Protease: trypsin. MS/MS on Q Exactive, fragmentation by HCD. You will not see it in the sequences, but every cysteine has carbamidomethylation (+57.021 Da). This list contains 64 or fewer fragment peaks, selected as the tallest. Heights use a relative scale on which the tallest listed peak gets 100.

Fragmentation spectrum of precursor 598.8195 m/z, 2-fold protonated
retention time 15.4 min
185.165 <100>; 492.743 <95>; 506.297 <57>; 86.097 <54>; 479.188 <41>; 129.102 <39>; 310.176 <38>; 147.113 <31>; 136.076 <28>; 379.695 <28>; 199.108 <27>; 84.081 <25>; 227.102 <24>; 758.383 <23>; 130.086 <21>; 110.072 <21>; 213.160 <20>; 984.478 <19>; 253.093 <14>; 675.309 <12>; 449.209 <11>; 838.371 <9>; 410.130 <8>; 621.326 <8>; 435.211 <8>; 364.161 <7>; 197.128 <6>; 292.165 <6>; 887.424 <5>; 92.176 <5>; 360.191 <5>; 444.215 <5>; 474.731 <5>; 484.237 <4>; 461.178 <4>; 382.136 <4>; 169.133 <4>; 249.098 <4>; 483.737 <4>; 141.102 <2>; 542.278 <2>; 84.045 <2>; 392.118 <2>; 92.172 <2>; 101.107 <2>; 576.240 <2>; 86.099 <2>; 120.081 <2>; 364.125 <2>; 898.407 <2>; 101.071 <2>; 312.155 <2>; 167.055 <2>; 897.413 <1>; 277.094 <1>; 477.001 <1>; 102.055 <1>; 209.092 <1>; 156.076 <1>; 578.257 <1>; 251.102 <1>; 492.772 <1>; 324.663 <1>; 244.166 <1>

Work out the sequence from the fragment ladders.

The precursor at m/z 598.8195, charge 2+, has a neutral mass of 1195.624 Da.

y series, C-terminal residue first, counted from water plus a proton (19.018):
y1 147.113: +128.095 = K
y2 310.176: +163.063 = Y
y4 506.297: +196.121 = a gap that may be P + V (this step gives no order)
y5 621.326: +115.029 = D
y6 758.383: +137.057 = H
y7 887.424: +129.041 = E
y8 984.478: +97.054 = P
Gap between the last y ion and the whole peptide (MH+): 212.15 = a gap that may be L/I + V (this step gives no order)

Sequence with mass gaps: (212.15 Da)PEHD(196.121 Da)YK.

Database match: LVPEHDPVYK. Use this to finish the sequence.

LV weighs 212.152, for the gap of 212.15.
PV weighs 196.121, for the gap of 196.121.
Calculated mass 1195.624 Da; observed 1195.624 Da.

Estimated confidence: very high, 99%
Explained peaks: y1 (147.113); y2 (310.176); y4 (506.297); y5 (621.326); y6 (758.383); y6++ (379.695); y7 (887.424); y7++ (444.215); y8 (984.478); y8++ (492.743); y9++ (542.278); b2 (213.160); y1-H2O (129.102); y1-NH3 (130.086); y2-H2O (292.165); y7-H2O++ (435.211); y8-H2O++ (483.737); a2 (185.165); internal-VP-CO (169.133); internal-VP (197.128); internal-PE-CO (199.108); internal-PE-H2O (209.092); internal-PE (227.102); internal-HD (253.093); internal-DPV (312.155); internal-PVY (360.191); internal-EHD-H2O (364.125); internal-PEH (364.161); internal-EHD (382.136); internal-PEHD (479.188); internal-PEHDP (576.240); internal-PEHDPV (675.309); imm(E-H2O) (84.045); imm(K-NH3) (84.081); imm(L/I) (86.097); imm(K) (101.107); imm(E) (102.055); imm(H) (110.072); imm(Y) (136.076); y8-H2O++ iso1 (484.237)